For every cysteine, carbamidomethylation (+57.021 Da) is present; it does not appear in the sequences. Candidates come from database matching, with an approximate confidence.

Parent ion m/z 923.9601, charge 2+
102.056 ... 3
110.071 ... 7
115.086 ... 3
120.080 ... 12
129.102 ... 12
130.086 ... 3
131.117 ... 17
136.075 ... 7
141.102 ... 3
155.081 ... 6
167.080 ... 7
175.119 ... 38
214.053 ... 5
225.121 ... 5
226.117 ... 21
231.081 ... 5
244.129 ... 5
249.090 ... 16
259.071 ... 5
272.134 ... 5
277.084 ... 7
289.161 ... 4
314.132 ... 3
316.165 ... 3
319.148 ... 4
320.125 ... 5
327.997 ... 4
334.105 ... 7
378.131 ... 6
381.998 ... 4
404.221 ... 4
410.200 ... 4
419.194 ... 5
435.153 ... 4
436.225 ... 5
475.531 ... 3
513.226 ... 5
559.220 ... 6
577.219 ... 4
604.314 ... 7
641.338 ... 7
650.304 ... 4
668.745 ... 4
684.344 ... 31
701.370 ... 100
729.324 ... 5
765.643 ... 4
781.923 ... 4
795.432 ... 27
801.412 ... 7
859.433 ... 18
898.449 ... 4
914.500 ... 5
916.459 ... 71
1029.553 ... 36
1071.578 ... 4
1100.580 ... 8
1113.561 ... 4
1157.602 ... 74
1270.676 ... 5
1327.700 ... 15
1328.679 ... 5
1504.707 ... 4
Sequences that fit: {"AATM[Oxidation]EGIGAIGGTPPAFNR": 0.99}
Mods: oxidation on M4
Monoisotopic mass: 1845.9043 Da
Mass error: +0.7 ppm
Explained intensity: 74%
Bond coverage: 13 of 18
Protein: Non-POU domain-containing octamer-binding protein (NONO, Q15233)
Position in protein: 438-456
Species: Homo sapiens
Neutral mass: 1845.906 Da
Order not fixed by the main ion series: A1-T3, M4-E5, G12-T13, P15-A16
Peak annotations: 102.056 [immonium E] | 115.086 [a2] | 120.080 [immonium F] | 175.119 [y1] | 226.117 [b3-H2O] | 231.081 [int(TM[Oxidation]-H2O)] | 244.129 [b3] | 249.090 [int(TM[Oxidation])] | 272.134 [y2-NH3] | 277.084 [int(M[Oxidation]E)] | 289.161 [y2] | 316.165 [int(PAF)] | 320.125 [int(ATM[Oxidation])] | 334.105 [int(M[Oxidation]EG)] | 378.131 [int(TM[Oxidation]E)] | 435.153 [int(TM[Oxidation]EG)] | 436.225 [y3] | 513.226 [b6-CH4SO] | 559.220 [b6-H2O] | 577.219 [b6] | 604.314 [y5] | 684.344 [y6-NH3] | 701.370 [y6] | 729.324 [b8-H2O] | 859.433 [y8] | 898.449 [y9-H2O] | 916.459 [y9] | 1029.553 [y10] | 1100.580 [y11] | 1157.602 [y12] | 1270.676 [y13] | 1327.700 [y14]

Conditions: Species: Homo sapiens. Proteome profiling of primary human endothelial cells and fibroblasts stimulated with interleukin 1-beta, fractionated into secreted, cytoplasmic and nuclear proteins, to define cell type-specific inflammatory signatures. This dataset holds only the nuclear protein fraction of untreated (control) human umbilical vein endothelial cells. Experimental condition: strain: primary human umbilical vein endothelial cells (HUVEC); material: cells; extract: nuclear protein fraction; treatment: untreated control; method: Q Exactive, data-dependent label-free. Dissociation method: HCD.